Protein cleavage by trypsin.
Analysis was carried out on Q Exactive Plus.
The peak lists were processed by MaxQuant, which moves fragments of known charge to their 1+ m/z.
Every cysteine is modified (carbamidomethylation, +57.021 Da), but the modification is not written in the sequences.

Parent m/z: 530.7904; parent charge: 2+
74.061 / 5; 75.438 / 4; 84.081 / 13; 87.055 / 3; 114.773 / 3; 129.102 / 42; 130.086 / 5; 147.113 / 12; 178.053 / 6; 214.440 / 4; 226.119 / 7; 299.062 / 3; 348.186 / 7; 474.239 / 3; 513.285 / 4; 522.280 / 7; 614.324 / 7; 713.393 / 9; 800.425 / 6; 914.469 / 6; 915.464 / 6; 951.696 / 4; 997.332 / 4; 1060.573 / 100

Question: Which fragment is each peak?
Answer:
147.113  y1
348.186  y3
614.324  b5
713.393  b6
800.425  b7
914.469  b8
129.102  y1-H2O
130.086  y1-NH3
522.280  precursor-NH3 2+
1060.573  precursor
74.061  immonium T
84.081  immonium K-NH3
87.055  immonium N
915.464  b8 isotope

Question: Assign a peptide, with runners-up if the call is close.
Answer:
  RINETVSNK - 0.99